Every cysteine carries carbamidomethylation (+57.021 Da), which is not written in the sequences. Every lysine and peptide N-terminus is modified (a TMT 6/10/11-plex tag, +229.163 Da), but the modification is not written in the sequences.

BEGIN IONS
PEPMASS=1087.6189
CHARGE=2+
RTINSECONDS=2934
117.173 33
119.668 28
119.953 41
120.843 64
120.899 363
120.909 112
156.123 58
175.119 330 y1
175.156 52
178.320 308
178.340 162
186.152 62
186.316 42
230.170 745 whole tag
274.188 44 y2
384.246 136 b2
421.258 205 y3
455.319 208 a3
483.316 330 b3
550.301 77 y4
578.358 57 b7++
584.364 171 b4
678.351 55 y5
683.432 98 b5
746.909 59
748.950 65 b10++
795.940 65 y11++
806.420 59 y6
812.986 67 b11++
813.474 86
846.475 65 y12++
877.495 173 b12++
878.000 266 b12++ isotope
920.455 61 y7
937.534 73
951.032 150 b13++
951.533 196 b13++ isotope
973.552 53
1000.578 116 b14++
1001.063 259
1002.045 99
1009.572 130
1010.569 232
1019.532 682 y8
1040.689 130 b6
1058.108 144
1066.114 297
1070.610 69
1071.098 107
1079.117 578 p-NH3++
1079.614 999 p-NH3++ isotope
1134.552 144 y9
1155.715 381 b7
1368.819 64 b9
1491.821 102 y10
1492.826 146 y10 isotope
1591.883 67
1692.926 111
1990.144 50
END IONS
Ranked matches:
1) PGVTVKDVNQQEFVR, 99%
Modified residues: only the fixed ones; Monoisotopic mass: 2173.2261 Da; Precursor mass error: -1.3 ppm; Share of listed intensity explained: 69%; Cleavages seen: 13 of 14; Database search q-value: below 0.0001; Organism: Homo sapiens

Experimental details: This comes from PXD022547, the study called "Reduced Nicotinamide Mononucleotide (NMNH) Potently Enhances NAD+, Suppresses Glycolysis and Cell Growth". Organism(s): Homo sapiens. Experimental condition: material: cultured cells. Enzyme used for proteolysis: trypsin. Acquired on Orbitrap Fusion Lumos with HCD.